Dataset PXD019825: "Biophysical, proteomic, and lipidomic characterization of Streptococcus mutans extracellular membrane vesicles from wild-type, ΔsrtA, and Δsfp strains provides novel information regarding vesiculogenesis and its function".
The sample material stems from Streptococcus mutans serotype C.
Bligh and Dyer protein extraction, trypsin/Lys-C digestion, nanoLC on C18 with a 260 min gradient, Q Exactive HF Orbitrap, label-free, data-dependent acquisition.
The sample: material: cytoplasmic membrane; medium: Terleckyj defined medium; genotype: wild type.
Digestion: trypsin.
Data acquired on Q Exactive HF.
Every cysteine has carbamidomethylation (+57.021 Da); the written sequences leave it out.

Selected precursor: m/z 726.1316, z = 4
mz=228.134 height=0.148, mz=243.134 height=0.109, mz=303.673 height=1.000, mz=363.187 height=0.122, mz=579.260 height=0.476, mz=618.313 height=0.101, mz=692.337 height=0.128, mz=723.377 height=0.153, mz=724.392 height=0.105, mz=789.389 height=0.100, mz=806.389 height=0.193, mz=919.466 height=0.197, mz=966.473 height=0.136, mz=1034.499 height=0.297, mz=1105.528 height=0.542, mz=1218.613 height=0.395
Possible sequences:
#1 GLGSSSSVIVAGIELANQLADLNLTDSEK, strong, 90%
PTMs: none
Formula: C123H209N33O47
Calculated monoisotopic mass: 2900.4979 Da
Order not fixed by the main ion series: G1-G3, S4-Q18, T25-D26, S27-K29
Marked peaks: y3 at 363.187, y5 at 579.260, y6 at 692.337, y7 at 806.389, y8 at 919.466, y9 at 1034.499, y10 at 1105.528, y11 at 1218.613, b3 at 228.134, int(IE) at 243.134